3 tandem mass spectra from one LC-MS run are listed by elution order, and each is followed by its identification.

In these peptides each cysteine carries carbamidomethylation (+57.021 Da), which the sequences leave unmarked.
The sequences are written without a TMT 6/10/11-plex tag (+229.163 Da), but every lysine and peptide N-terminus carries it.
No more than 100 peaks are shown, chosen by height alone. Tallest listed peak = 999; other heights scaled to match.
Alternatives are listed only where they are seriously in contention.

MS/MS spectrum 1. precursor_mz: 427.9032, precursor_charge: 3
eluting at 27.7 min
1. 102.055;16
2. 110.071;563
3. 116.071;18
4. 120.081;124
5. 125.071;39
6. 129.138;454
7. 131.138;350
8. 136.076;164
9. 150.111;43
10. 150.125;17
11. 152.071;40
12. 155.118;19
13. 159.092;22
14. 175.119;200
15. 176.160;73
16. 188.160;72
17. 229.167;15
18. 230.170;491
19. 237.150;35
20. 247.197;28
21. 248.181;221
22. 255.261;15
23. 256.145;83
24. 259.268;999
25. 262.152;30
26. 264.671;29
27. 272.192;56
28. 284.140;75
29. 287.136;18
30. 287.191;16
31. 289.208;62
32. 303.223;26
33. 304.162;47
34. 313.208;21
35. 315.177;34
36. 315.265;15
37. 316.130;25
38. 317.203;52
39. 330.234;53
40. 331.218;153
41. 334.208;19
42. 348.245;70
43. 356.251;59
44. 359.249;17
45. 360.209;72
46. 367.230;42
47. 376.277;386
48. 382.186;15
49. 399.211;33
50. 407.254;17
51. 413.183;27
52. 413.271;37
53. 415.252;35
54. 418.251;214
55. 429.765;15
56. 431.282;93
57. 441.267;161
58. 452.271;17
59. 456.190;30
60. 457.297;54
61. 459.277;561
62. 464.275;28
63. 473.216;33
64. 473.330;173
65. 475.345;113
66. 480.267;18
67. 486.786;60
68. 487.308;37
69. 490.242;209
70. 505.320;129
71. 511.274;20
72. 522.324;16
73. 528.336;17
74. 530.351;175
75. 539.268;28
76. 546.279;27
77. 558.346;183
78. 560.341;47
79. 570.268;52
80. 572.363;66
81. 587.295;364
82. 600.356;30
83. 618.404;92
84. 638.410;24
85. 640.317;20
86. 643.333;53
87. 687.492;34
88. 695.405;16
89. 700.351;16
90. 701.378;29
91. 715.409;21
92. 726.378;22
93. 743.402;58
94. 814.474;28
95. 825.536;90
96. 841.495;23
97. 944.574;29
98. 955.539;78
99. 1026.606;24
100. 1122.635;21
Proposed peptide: TQVHPWER
Reliability: confident
Matched peaks: imm(E) = 102.06, imm(H) = 110.07, reporter = 129.14, reporter = 131.14, imm(W) = 159.09, y1+ = 175.12, whole tag = 230.17, y2-NH3+ = 287.14, a1+ = 303.22, y2+ = 304.16, b1+ = 331.22, int(PWE) = 413.18, a2+ = 431.28, b2-H2O+ = 441.27, b2+ = 459.28, y3-NH3+ = 473.22, y3+ = 490.24, a3+ = 530.35, b3+ = 558.35, y4-NH3+ = 570.27, y4+ = 587.30, b4+ = 695.41

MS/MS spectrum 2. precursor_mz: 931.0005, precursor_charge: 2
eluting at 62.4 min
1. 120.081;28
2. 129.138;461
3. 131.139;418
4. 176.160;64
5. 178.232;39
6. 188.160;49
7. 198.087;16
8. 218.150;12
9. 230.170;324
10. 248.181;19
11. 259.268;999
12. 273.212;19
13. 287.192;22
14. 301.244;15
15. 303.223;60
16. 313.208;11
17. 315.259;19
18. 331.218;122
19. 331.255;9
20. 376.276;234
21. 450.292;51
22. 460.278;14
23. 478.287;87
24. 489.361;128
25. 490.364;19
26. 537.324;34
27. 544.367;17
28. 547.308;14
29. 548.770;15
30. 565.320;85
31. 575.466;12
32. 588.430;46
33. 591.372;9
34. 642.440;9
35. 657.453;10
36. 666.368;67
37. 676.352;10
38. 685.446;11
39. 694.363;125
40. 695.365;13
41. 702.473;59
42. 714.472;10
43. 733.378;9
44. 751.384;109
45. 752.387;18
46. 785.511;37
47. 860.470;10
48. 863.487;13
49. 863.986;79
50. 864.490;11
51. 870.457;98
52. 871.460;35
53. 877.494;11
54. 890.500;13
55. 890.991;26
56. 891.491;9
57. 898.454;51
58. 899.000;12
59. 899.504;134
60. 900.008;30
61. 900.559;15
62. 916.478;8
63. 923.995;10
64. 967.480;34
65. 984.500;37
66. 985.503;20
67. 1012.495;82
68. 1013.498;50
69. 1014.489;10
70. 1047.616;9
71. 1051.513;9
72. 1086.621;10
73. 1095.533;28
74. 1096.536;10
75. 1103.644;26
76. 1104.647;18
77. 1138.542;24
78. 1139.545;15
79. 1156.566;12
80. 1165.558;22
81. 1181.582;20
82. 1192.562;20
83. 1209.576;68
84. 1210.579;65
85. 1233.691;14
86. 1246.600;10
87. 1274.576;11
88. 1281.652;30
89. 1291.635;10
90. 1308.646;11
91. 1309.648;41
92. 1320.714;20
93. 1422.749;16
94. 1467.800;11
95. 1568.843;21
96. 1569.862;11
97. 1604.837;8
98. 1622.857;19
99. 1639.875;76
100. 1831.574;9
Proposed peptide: TFSEGFNM(ox)NVIK
Reliability: confident
Matched peaks: imm(F) = 120.08, reporter = 129.14, reporter = 131.14, whole tag = 230.17, a1+ = 303.22, b1+ = 331.22, y1+ = 376.28, a2+ = 450.29, b2-H2O+ = 460.28, b2+ = 478.29, y2+ = 489.36, y2+ isotope = 490.36, a3+ = 537.32, b3-H2O+ = 547.31, b3+ = 565.32, y3+ = 588.43, a4+ = 666.37, b4-H2O+ = 676.35, y4-NH3+ = 685.45, b4+ = 694.36, b4+ isotope = 695.37, y4+ = 702.47, b5-H2O+ = 733.38, b5+ = 751.38, b5+ isotope = 752.39, y5-CH4SO+ = 785.51, a6+ = 870.46, a6+ isotope = 871.46, b6+ = 898.45, precursor-CH4SO++ = 899.00, a7+ = 984.50, a7+ isotope = 985.50, b7+ = 1012.50, b7+ isotope = 1013.50, b8-CH4SO+ = 1095.53, b8-CH4SO+ isotope = 1096.54, y8-CH4SO+ = 1103.64, y8-CH4SO+ isotope = 1104.65, b9-CH4SO+ = 1209.58, b9-CH4SO+ isotope = 1210.58, b10-CH4SO+ = 1308.65

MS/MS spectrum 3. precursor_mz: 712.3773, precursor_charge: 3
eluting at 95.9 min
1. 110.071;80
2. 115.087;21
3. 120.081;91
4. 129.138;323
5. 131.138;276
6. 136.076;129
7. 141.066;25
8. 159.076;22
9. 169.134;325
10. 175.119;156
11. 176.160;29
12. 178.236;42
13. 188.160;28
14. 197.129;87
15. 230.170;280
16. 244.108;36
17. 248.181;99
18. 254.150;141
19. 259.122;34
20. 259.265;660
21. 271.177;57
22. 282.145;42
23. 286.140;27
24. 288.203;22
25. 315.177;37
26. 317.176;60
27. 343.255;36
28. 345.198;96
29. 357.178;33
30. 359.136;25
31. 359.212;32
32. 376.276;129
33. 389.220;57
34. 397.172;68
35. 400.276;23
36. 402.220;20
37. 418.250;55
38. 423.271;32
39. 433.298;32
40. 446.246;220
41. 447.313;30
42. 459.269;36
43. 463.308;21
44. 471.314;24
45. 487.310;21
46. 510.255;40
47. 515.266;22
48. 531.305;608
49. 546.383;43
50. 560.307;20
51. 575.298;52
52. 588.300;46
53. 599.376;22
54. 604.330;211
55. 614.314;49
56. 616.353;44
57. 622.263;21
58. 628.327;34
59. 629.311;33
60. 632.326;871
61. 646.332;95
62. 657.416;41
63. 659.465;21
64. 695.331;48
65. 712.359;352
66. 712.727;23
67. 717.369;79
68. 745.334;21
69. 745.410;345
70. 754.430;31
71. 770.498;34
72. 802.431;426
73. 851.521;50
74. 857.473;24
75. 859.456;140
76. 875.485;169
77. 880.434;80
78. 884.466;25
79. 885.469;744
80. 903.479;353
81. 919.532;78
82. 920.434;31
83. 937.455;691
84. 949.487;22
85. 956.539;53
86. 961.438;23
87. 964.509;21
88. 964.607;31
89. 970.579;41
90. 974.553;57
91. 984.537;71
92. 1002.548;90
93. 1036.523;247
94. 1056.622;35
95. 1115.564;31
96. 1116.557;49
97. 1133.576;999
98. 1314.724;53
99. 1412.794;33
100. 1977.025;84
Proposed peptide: DTWIGTVPVGYADGWLR
Reliability: confident
Matched peaks: reporter = 129.14, reporter = 131.14, imm(Y) = 136.08, int(GT-H2O) = 141.07, int(GT) = 159.08, int(VP-CO) = 169.13, y1+ = 175.12, int(VP) = 197.13, whole tag = 230.17, int(GW) = 244.11, int(PVG) = 254.15, y2-NH3+ = 271.18, y2+ = 288.20, b1+ = 345.20, int(DGW) = 359.14, a2+ = 418.25, b2+ = 446.25, y9-NH3++ = 510.26, y4+ = 531.31, a3+ = 604.33, b3-H2O+ = 614.31, y5-H2O+ = 628.33, y5-NH3+ = 629.31, b3+ = 632.33, y5+ = 646.33, y6+ = 717.37, b4+ = 745.41, b5+ = 802.43, a6+ = 875.49, y7+ = 880.43, b6-H2O+ = 885.47, b6+ = 903.48, y8-NH3+ = 920.43, y8+ = 937.46, a7+ = 974.55, b7-H2O+ = 984.54, b7+ = 1002.55, y9+ = 1036.52, y10-H2O+ = 1115.56, y10-NH3+ = 1116.56, y10+ = 1133.58

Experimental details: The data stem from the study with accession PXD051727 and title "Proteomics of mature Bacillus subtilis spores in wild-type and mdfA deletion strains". Sample: Bacillus subtilis PY79. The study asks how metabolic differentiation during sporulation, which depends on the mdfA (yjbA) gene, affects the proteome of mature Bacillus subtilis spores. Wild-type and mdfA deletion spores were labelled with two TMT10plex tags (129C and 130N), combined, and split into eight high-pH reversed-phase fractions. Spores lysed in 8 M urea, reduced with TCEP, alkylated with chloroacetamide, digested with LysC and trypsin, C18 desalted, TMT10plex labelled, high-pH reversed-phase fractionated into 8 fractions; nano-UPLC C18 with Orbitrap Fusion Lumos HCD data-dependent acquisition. Experimental condition: strain: PY79; material: mature spores; extract: high pH reversed-phase peptide fraction; fraction: 5. The protein sample was treated with trypsin for digestion.